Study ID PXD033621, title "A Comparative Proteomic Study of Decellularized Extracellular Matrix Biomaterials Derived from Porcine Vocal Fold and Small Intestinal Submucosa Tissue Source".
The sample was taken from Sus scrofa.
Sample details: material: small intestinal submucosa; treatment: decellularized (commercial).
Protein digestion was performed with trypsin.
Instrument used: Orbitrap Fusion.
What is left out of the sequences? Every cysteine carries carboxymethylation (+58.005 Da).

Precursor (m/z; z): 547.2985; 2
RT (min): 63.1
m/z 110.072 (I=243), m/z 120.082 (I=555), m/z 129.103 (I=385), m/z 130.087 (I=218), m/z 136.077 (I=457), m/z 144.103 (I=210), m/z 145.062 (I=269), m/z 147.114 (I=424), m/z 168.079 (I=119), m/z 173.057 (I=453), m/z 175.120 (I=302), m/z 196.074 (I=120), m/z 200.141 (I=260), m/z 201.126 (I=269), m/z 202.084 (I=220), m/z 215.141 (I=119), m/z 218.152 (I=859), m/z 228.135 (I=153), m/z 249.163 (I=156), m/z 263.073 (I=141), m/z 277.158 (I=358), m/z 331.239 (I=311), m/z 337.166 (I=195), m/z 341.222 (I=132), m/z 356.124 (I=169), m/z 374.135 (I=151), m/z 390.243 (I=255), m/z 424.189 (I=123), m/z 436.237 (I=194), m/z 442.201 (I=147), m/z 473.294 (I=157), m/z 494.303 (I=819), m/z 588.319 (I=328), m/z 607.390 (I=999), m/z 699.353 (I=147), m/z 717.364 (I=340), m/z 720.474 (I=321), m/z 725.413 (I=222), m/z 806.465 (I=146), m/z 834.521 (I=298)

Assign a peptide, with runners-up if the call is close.
1) DGSNIIYIAK [99%]

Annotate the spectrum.
y1-H2O 129.10 | y1-NH3 130.09 | immonium Y 136.08 | a2 145.06 | y1 147.11 | b2 173.06 | y2-H2O 200.14 | y2-NH3 201.13 | internal SN 202.08 | y2 218.15 | internal NI 228.14 | internal IY-CO 249.16 | internal IY 277.16 | y3 331.24 | internal NII 341.22 | b4-H2O 356.12 | b4 374.14 | internal IIY 390.24 | y4 494.30 | y5 607.39 | y6 720.47 | y7 834.52

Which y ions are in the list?
y1, y2, y3, y4, y5, y6 and y7.

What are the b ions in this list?
b2 and b4.